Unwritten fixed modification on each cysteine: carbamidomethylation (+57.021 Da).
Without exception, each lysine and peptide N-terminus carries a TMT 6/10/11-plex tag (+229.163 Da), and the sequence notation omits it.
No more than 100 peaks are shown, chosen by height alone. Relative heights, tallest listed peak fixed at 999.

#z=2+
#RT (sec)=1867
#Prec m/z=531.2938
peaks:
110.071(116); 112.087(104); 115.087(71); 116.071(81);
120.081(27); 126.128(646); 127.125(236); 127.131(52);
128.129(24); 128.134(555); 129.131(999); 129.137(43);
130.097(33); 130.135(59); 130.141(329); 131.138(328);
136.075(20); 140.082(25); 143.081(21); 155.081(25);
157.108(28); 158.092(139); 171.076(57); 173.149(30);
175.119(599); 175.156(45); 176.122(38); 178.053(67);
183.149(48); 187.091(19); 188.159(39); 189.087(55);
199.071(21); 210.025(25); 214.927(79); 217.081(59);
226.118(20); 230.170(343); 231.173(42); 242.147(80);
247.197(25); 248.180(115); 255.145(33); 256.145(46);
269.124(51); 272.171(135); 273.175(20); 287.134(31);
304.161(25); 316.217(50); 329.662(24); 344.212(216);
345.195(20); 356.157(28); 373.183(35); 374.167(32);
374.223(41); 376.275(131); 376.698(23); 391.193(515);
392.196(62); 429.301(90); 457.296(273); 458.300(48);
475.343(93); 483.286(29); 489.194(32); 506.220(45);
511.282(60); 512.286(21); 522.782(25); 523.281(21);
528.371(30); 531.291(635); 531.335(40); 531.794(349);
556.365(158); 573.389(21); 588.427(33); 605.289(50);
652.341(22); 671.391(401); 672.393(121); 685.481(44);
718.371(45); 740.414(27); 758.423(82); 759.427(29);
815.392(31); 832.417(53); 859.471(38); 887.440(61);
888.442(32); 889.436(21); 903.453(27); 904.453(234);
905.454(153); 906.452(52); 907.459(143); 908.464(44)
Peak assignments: y1 +R 175.12, y2 +E 304.16, y3 +S 391.19, y4 +D 506.22, y5 +V 605.29, y6 +L 718.37, b1 +N 344.21, b2 +L 457.30, b3 +V 556.37, b4 +D 671.39, b5 +S 758.42, y1-H2O 157.11, y1-NH3 158.09, y2-NH3 287.13, y3-H2O 373.18, y3-NH3 374.17, y4-NH3 489.19, b5-H2O 740.41, a1 316.22, a2 429.30, a3 528.37, p-NH3 2+ 522.78, p 2+ 531.29, int SE-CO 189.09, int SE-H2O 199.07, int SE 217.08, imm R-NH3 112.09, tag ion 230.17, reporter 126.13, reporter 127.13, reporter 127.13, reporter 128.13, reporter 128.13, reporter 129.13, reporter 129.14, reporter 130.14, reporter 130.14, reporter 131.14, y1 M+1 176.12, tag ion M+1 231.17, y3 M+1 392.20, b2 M+1 458.30, p-NH3 2+ M+1 523.28, p 2+ M+1 531.79, b4 M+1 672.39, b5 M+1 759.43
Proposed sequence: NLVDSER
Match confidence: 0.99
Calculated monoisotopic mass: 1060.5716 Da
Precursor error: +1.4 ppm
Matched intensity: 74%
Bonds covered: 6 of 6
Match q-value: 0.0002

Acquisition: enzyme=trypsin.